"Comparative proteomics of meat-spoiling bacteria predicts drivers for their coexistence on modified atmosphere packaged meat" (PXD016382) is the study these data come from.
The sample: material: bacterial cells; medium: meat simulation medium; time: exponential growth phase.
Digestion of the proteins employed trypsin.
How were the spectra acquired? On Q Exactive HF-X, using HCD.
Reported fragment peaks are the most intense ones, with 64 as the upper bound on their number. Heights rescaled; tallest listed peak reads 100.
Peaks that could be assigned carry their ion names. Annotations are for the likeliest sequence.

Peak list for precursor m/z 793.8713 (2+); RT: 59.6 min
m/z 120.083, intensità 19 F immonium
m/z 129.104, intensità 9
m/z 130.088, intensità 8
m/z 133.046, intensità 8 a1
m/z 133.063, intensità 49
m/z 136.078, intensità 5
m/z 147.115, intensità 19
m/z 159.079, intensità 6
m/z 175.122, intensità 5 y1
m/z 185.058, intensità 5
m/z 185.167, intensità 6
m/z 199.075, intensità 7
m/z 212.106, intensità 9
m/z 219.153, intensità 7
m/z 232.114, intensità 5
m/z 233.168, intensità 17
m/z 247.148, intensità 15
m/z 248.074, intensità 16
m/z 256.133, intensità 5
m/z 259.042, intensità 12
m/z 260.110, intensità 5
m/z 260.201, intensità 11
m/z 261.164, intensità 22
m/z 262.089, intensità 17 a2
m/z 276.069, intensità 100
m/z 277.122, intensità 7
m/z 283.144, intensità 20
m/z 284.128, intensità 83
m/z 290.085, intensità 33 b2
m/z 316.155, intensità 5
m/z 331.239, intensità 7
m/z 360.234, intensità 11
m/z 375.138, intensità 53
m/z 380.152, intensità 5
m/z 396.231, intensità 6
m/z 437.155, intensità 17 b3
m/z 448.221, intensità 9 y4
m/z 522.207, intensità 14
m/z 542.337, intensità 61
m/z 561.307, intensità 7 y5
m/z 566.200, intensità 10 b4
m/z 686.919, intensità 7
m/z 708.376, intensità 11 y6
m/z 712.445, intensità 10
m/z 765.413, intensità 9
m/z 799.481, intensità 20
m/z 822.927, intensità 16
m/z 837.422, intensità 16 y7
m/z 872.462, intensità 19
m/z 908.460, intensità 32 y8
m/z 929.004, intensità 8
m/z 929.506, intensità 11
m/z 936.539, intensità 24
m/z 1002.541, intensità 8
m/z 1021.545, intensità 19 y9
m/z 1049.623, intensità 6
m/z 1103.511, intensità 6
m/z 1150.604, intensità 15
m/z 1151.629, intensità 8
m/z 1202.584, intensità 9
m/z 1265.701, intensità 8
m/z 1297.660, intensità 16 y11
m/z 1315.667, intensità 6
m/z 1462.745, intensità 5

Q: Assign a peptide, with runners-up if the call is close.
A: C(cam)EFELAEFISGER
Chance of being right: 99%
Probable second peptide in the scan: DC(cam)VFLVDTYDTLHSGIPNAIK, charge 3, m/z 793.41; its peaks: y1 147.115, y2 260.201, b2 276.069, y3 331.239, b3 375.138, b4 522.207, y5 542.337, y7 712.445, y8 799.481, y9 936.539, y10 1049.623, y12 1265.701